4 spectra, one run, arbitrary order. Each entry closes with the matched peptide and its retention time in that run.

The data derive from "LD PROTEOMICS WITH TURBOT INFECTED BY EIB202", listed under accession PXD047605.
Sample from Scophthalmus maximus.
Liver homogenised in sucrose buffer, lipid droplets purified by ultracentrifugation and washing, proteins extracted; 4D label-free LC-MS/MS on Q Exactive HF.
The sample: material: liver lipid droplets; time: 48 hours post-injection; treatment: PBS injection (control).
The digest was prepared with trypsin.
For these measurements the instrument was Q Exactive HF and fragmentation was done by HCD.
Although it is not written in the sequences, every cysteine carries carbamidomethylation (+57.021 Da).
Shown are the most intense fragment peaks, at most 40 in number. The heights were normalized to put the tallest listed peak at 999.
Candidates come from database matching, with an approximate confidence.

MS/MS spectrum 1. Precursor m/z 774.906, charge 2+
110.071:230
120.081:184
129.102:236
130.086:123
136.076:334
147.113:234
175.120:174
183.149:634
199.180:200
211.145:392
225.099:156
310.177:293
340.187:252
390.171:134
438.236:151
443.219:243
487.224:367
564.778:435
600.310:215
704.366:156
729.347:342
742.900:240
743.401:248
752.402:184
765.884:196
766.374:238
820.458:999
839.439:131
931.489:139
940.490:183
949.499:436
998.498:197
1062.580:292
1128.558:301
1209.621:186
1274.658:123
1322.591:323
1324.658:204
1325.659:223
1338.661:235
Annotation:
| m/z | ion |
|---|---|
| 129.102 | y1-H2O |
| 130.086 | y1-NH3 |
| 136.076 | immonium Y |
| 147.113 | y1 |
| 183.149 | a2 |
| 211.145 | b2 |
| 310.177 | y2 |
| 340.187 | b3 |
| 390.171 | LEM[Oxidation] internal |
| 438.236 | y3 |
| 487.224 | b4 |
| 600.310 | b5 |
| 729.347 | b6 |
| 742.900 | prec-CH4SO²⁺ |
| 743.401 | prec-CH4SO²⁺ isotope |
| 820.458 | y7 |
| 931.489 | y8-H2O |
| 949.499 | y8 |
| 998.498 | b9 |
| 1062.580 | y9 |
| 1209.621 | y10 |
| 1274.658 | y11-CH4SO |
| 1338.661 | y11 |
Top candidate: PLEM[Oxidation]IEPATLQYK
Est. probability: 0.99
RT: 38.7 min

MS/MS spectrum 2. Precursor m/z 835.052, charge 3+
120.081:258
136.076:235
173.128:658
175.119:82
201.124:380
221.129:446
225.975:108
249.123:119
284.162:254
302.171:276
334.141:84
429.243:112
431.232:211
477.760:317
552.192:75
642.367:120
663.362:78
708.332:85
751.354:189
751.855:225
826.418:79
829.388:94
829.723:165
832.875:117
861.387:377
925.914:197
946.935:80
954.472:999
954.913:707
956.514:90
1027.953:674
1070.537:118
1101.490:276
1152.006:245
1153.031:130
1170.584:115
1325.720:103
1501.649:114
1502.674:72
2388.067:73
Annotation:
| m/z | ion |
|---|---|
| 120.081 | immonium F |
| 136.076 | immonium Y |
| 173.128 | a2 |
| 201.124 | b2 |
| 221.129 | TF-CO internal |
| 249.123 | TF internal |
| 284.162 | b3-H2O |
| 302.171 | b3 |
| 334.141 | FGE internal |
| 429.243 | y4 |
| 431.232 | b4-H2O |
| 477.760 | y9²⁺ |
| 642.367 | y6 |
| 751.354 | y14²⁺ |
| 751.855 | y14²⁺ isotope |
| 829.388 | prec-NH3³⁺ |
| 829.723 | prec-NH3³⁺ isotope |
| 832.875 | y15²⁺ |
| 861.387 | y16²⁺ |
| 925.914 | y17²⁺ |
| 1027.953 | y19²⁺ |
| 1101.490 | y20²⁺ |
| 1152.006 | y21²⁺ |
| 1170.584 | y11 |
Top candidate: SLTFFGEGYSEDTDPSQGRPNAK
Est. probability: 0.99
RT: 38.6 min

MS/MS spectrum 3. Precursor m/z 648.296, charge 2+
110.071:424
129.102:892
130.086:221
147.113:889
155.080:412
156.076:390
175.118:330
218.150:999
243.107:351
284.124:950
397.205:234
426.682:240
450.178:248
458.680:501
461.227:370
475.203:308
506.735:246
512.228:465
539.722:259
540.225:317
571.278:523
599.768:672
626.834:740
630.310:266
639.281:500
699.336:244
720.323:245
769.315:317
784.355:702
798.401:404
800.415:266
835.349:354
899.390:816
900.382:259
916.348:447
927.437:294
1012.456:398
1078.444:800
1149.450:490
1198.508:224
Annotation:
| m/z | ion |
|---|---|
| 110.071 | immonium H |
| 129.102 | y1-H2O |
| 130.086 | y1-NH3 |
| 147.113 | y1 |
| 155.080 | b2 |
| 218.150 | y2 |
| 284.124 | b3 |
| 397.205 | b4 |
| 461.227 | y4 |
| 475.203 | b9²⁺ |
| 506.735 | y9²⁺ |
| 512.228 | b5 |
| 539.722 | b10²⁺ |
| 540.225 | b10²⁺ isotope |
| 599.768 | y11²⁺ |
| 639.281 | prec-H2O²⁺ |
| 720.323 | b7 |
| 784.355 | y7 |
| 835.349 | b8 |
| 899.390 | y8 |
| 1012.456 | y9 |
| 1078.444 | b10 |
| 1198.508 | y11 |
Top candidate: PGEIDHADNEAK
Est. probability: 0.99
RT: 15.3 min

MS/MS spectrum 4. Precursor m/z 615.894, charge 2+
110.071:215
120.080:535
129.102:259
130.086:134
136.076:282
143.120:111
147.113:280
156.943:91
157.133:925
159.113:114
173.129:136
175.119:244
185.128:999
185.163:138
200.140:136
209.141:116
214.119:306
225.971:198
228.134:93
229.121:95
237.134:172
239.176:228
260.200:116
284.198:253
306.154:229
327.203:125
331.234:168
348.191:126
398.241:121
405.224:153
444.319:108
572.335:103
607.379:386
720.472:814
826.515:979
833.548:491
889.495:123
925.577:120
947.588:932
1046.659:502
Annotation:
| m/z | ion |
|---|---|
| 129.102 | y1-H2O |
| 130.086 | y1-NH3 |
| 136.076 | immonium Y |
| 147.113 | y1 |
| 157.133 | a2 |
| 185.128 | b2 |
| 200.140 | NI-CO internal |
| 214.119 | VN internal |
| 228.134 | NI internal |
| 260.200 | y2 |
| 284.198 | b3 |
| 327.203 | LVN internal |
| 331.234 | y3 |
| 348.191 | YLA internal |
| 398.241 | b4 |
| 444.319 | y4 |
| 607.379 | y5 |
| 720.472 | y6 |
| 833.548 | y7 |
| 947.588 | y8 |
| 1046.659 | y9 |
Top candidate: ALVNIIYLALK
Est. probability: 0.99
RT: 80.7 min